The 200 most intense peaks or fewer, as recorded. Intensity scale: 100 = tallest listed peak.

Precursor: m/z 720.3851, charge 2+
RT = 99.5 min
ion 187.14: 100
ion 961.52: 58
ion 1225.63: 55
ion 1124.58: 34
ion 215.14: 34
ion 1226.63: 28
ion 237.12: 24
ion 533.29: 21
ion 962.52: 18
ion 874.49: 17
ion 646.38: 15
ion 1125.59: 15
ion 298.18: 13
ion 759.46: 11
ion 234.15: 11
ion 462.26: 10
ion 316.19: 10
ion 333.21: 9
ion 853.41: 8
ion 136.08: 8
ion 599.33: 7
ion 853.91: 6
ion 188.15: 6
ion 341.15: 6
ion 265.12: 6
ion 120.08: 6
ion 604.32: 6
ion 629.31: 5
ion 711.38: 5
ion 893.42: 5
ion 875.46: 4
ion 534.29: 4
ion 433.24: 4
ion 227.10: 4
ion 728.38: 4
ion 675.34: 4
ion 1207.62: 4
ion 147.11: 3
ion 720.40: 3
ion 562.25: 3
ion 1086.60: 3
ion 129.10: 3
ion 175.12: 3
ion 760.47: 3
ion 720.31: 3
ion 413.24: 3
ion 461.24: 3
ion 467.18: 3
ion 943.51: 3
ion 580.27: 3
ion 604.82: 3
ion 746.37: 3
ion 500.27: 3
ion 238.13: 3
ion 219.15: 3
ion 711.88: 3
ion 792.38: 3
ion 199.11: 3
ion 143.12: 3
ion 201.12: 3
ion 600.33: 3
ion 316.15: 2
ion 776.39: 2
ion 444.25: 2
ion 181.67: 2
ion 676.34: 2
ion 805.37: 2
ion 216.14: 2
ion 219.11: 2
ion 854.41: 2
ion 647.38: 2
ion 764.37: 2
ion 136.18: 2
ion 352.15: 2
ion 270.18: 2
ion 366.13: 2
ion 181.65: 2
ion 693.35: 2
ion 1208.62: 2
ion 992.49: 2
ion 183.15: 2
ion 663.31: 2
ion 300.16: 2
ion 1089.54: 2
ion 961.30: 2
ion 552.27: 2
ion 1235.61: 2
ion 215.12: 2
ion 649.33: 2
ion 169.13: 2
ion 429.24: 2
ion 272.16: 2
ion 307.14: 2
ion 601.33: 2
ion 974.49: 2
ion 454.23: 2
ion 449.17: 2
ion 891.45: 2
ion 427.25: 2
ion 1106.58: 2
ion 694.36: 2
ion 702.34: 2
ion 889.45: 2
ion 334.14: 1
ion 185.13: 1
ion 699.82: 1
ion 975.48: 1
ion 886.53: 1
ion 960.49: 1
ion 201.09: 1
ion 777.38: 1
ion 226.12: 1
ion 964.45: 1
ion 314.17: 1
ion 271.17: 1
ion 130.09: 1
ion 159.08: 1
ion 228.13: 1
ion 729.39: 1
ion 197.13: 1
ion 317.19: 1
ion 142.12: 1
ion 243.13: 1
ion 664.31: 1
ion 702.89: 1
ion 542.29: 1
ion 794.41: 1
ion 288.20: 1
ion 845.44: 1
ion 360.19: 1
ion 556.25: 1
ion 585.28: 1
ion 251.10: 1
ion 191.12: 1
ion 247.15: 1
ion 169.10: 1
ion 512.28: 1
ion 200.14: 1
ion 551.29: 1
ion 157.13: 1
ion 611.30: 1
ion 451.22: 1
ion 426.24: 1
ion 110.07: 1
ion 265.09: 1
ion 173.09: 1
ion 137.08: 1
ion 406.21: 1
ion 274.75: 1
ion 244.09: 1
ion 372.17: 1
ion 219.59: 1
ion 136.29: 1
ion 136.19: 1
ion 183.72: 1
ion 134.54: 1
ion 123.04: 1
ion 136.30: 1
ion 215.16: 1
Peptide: TLTYSDLLAEVSK - near certain, 99%
Modified residues: none; Elemental formula: C64H106N14O23; Monoisotopic mass: 1438.7555 Da; Intensity explained: 73%; Source protein: Acetyl-coenzyme A synthetase (acsA, P9WQD1); Residues: 106-118; Precursor neutral mass: 1438.756 Da; Stretches of unproven order: T1-L2
Interpreted peaks: 187.14 = a2; 961.52 = y9; 1225.63 = y11; 1124.58 = y10; 215.14 = b2; 1226.63 = y11 isotope; 237.12 = internal TY-CO; 533.29 = y5; 962.52 = y9 isotope; 874.49 = y8; 646.38 = y6; 1125.59 = y10 isotope; 298.18 = b3-H2O; 759.46 = y7; 234.15 = y2; 462.26 = y4; 316.19 = b3; 333.21 = y3; 136.08 = imm(Y); 188.15 = a2 isotope; 265.12 = internal TY; 604.32 = y11-H2O++; 711.38 = p-H2O++; 534.29 = y5 isotope; 1207.62 = y11-H2O; 147.11 = y1; 129.10 = y1-H2O; 760.47 = y7 isotope; 413.24 = internal DLLA; 461.24 = b4-H2O; 467.18 = internal TYSD; 943.51 = y9-H2O; 604.82 = y11-H2O++ isotope; 238.13 = internal TY-CO isotope; 711.88 = p-H2O++ isotope; 316.15 = internal SDL; 776.39 = b7-H2O; 444.25 = y4-H2O; 647.38 = y6 isotope; 352.15 = internal TYS; 366.13 = internal YSD; 1208.62 = y11-H2O isotope; 1089.54 = b10-H2O; 429.24 = y8-NH3++; 427.25 = internal LLAE; 1106.58 = y10-H2O; 334.14 = internal TYS-H2O; 185.13 = internal LA; 201.09 = internal AE; 314.17 = internal LAE; 130.09 = y1-NH3; 197.13 = b2-H2O; 317.19 = b3 isotope; 251.10 = internal YS; 157.13 = internal LA-CO; 173.09 = internal AE-CO

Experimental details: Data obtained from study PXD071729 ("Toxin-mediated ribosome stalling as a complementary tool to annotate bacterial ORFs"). Organism of origin: Mycobacterium tuberculosis H37Rv. Proteolytic enzyme: trypsin. Recorded on Orbitrap Eclipse.